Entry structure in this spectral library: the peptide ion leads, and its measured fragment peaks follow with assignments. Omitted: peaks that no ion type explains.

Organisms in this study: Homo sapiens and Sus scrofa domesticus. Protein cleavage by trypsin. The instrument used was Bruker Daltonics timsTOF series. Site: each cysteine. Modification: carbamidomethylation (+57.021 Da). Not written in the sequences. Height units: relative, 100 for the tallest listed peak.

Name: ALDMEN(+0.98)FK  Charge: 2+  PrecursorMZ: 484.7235
m/z 784.323 intensité 100 (y6+)
m/z 669.294 intensité 27 (y5+)
m/z 538.251 intensité 17 (y4+)
m/z 491.144 intensité 16 (internal-DMEN(+0.98))
m/z 294.180 intensité 15 (y2+)
m/z 409.209 intensité 9 (y3+)
m/z 376.115 intensité 9 (internal-DME)
m/z 897.404 intensité 7 (y7+)
m/z 300.154 intensité 3 (b3+)
m/z 449.207 intensité 3 (y7++)
m/z 520.241 intensité 3 (y4-H2O+)
m/z 276.170 intensité 2 (y2-H2O+)
How sure: very strong

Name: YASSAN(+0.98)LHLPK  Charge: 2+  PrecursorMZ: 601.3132
m/z 484.265 intensité 100 (y9++)
m/z 967.520 intensité 79 (y9+)
m/z 862.474 intensité 35 (y8-H2O+)
m/z 880.492 intensité 32 (y8+)
m/z 592.310 intensité 30 (precursor-H2O++)
m/z 607.394 intensité 29 (y5+)
m/z 958.463 intensité 20 (b9+)
m/z 722.421 intensité 19 (y6+)
m/z 940.446 intensité 18 (b9-H2O+)
m/z 357.251 intensité 17 (y3+)
m/z 366.179 intensité 12 (internal-N(+0.98)LH)
m/z 494.310 intensité 8 (y4+)
How sure: very strong